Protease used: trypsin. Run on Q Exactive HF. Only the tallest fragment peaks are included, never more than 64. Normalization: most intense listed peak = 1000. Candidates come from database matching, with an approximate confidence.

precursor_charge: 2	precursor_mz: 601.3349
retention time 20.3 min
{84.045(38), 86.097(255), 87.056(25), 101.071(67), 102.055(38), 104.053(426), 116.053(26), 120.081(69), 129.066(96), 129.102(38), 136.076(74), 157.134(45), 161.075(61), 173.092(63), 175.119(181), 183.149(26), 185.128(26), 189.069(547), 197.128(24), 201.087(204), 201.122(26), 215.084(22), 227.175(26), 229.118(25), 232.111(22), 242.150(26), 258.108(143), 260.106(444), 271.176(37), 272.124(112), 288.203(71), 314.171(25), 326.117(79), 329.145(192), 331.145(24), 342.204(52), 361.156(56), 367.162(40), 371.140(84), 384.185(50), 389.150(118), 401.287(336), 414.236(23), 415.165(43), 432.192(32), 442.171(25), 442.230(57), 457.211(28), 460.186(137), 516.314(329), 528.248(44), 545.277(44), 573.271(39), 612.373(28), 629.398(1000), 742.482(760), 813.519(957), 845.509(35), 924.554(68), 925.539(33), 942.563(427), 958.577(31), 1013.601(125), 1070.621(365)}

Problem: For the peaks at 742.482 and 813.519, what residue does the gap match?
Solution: The interval measures 71.037 and matches alanine (A), residue mass 71.037.

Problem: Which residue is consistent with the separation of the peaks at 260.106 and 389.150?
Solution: The residue matching the gap of 129.044 is glutamate (E), residue mass 129.043.

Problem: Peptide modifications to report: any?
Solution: No.

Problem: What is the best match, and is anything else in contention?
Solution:
  MGAEAILDILR, near certain

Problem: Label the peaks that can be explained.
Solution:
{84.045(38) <immonium E-H2O>, 86.097(255) <immonium L/I>, 87.056(25) <?>, 101.071(67) <internal GA-CO>, 102.055(38) <immonium E>, 104.053(426) <immonium M>, 116.053(26) <?>, 120.081(69) <?>, 129.066(96) <internal GA>, 129.102(38) <?>, 136.076(74) <?>, 157.134(45) <internal AI-CO>, 161.075(61) <a2>, 173.092(63) <internal AE-CO>, 175.119(181) <y1>, 183.149(26) <?>, 185.128(26) <internal AI>, 189.069(547) <b2>, 197.128(24) <?>, 201.087(204) <internal AE>, 201.122(26) <internal LD-CO>, 215.084(22) <?>, 227.175(26) <internal IL>, 229.118(25) <internal LD>, 232.111(22) <a3>, 242.150(26) <?>, 258.108(143) <internal GAE>, 260.106(444) <b3>, 271.176(37) <y2-NH3>, 272.124(112) <internal AEA>, 288.203(71) <y2>, 314.171(25) <internal EAI>, 326.117(79) <?>, 329.145(192) <internal GAEA>, 331.145(24) <?>, 342.204(52) <internal ILD>, 361.156(56) <a4>, 367.162(40) <?>, 371.140(84) <b4-H2O>, 384.185(50) <?>, 389.150(118) <b4>, 401.287(336) <y3>, 414.236(23) <?>, 415.165(43) <?>, 432.192(32) <a5>, 442.171(25) <?>, 442.230(57) <?>, 457.211(28) <?>, 460.186(137) <b5>, 516.314(329) <y4>, 528.248(44) <?>, 545.277(44) <a6>, 573.271(39) <b6>, 612.373(28) <y5-NH3>, 629.398(1000) <y5>, 742.482(760) <y6>, 813.519(957) <y7>, 845.509(35) <?>, 924.554(68) <y8-H2O>, 925.539(33) <y8-NH3>, 942.563(427) <y8>, 958.577(31) <?>, 1013.601(125) <y9>, 1070.621(365) <y10>}

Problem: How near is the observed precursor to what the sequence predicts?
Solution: Theory gives m/z 601.3341; the error is then +1.3 ppm.

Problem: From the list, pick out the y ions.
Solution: y1, y2, y3, y4, y5, y6, y7, y8, y9 and y10.